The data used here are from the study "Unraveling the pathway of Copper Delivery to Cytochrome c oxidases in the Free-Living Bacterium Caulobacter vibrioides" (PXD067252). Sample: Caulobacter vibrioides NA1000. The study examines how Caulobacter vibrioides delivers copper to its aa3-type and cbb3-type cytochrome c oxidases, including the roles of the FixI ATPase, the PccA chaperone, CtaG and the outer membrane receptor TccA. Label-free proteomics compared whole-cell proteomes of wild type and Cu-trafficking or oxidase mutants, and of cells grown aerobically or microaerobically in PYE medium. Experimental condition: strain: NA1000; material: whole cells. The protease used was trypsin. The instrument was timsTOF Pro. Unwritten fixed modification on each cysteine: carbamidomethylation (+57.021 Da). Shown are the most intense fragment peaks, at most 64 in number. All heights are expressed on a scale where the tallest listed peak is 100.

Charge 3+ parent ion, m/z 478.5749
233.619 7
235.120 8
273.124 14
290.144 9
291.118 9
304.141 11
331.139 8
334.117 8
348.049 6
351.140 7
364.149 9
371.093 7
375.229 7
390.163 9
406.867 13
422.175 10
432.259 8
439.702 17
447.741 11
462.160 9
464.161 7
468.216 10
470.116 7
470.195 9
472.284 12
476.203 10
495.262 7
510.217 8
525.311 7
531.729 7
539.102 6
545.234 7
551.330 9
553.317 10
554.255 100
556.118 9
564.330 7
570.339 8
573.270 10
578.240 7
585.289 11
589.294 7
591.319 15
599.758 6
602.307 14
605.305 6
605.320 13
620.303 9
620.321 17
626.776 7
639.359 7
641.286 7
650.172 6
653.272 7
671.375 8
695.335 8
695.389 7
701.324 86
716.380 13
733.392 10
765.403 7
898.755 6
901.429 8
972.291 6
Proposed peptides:
- PHQGLSLFYTDR, confident
Mods: none
Elemental formula: C65H96N18O19
Share of listed intensity explained: 38%
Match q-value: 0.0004
Source protein: Acyl-CoA dehydrogenase (CCNA_02413, A0A0H3CC12)
Residues the ladder does not order: P1-H2, Q3-L5, Y9-T10, D11-R12
Annotation: y(2) 290.144; y(4) 554.255; y(5) 701.324; y(7) 901.429; b(2) 235.120; b(6) 620.321; b(7) 733.392; y(2)-NH3 273.124; b(6)-H2O 602.307; b(7)-NH3 716.380